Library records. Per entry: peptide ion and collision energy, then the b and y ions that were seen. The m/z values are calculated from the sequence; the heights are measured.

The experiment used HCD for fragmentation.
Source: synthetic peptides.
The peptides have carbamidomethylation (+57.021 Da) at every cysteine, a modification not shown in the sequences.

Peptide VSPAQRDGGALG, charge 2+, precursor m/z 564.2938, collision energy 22
187.11 6 b(2)
189.12 3 y(2)
470.24 5 b(10)^2
471.24 100 y(10)^2
514.76 9 y(11)^2
526.78 11 b(11)^2
645.33 1 y(7)
773.39 2 y(8)
844.43 2 y(9)
939.46 4 b(10)
941.48 12 y(10)

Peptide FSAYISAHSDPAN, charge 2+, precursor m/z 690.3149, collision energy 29
133.06 64 y(1)
235.11 84 b(2)
301.15 73 y(3)
306.14 66 b(3)
469.21 48 b(4)
640.27 34 y(6)
798.34 100 y(8)
911.42 73 y(9)
1074.49 62 y(10)
1079.48 88 b(10)
1145.52 48 y(11)
1247.57 25 b(12)

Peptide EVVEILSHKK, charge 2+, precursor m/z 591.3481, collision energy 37
147.11 10 y(1)
229.12 100 b(2)
275.21 20 y(2)
306.70 2 y(5)^2
328.19 10 b(3)
363.24 3 y(6)^2
412.27 26 y(3)
427.76 5 y(7)^2
457.23 11 b(4)
477.29 10 y(8)^2
499.30 40 y(4)
526.83 1 y(9)^2
570.31 4 b(5)
612.38 44 y(5)
725.47 41 y(6)
854.51 48 y(7)
953.58 40 y(8)
1035.58 2 b(9)
1052.65 1 y(9)

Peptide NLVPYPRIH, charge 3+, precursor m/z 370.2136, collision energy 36
156.08 12 y(1)
228.13 4 b(2)
261.66 5 y(4)^2
269.16 4 y(2)
327.20 2 b(3)
343.19 3 y(5)^2
391.72 4 y(6)^2
425.26 3 y(3)
522.31 100 y(4)
685.38 27 y(5)
782.43 11 y(6)

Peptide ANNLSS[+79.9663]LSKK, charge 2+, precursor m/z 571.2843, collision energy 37
147.11 43 y(1)
186.09 100 b(2)
275.21 20 y(2)
300.13 52 b(3)
362.24 35 y(3)
413.21 7 b(4)
475.32 13 y(4)
642.32 6 y(5)
729.35 14 y(6)
842.44 8 y(7)
956.48 10 y(8)